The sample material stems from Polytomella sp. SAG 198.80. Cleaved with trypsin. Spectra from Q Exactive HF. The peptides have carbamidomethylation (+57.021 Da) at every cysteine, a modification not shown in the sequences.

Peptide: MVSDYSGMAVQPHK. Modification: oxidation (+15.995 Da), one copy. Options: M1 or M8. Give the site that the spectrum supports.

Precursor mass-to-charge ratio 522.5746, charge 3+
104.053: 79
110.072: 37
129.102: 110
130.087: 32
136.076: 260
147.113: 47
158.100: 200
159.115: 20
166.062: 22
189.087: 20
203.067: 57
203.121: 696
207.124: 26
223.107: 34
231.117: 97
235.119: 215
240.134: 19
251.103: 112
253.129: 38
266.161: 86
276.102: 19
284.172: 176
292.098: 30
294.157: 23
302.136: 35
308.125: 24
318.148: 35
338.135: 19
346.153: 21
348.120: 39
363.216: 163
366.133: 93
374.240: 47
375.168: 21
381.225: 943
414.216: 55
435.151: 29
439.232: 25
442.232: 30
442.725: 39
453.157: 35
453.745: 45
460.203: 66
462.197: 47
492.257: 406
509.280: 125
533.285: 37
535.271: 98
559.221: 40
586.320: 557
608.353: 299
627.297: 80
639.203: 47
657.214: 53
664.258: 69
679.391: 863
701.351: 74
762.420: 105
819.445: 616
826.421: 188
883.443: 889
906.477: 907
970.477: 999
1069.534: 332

Ion(s) y7 at 826.421, y8 at 883.443 and y9 at 970.477: match for M8, no match for M1. The modified site is M8, giving MVSDYSGM(+15.99)AVQPHK.

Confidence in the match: secure, 99%
Labelled peaks:
m/z 970.477: y9
m/z 381.225: y3
m/z 906.477: y9-CH4SO
m/z 883.443: y8
m/z 679.391: y6
m/z 203.121: a2
m/z 819.445: y8-CH4SO
m/z 492.257: y4-NH3
m/z 608.353: y5
m/z 136.076: imm Y
m/z 235.119: PH internal
m/z 826.421: y7
m/z 284.172: y2
m/z 363.216: y3-H2O
m/z 509.280: y4
m/z 251.103: YS internal
m/z 129.102: y1-H2O
m/z 231.117: b2
m/z 266.161: y2-H2O
m/z 104.053: imm M
m/z 203.067: SD internal
m/z 147.113: y1
m/z 110.072: imm H
m/z 302.136: VSD internal
m/z 318.148: b3
m/z 223.107: YS-CO internal
m/z 130.087: y1-NH3
m/z 442.232: y8^2
m/z 292.098: SGM(+15.99) internal
m/z 207.124: PH-CO internal
m/z 308.125: YSG internal
m/z 375.168: GM(+15.99)AV internal
m/z 276.102: GM(+15.99)A internal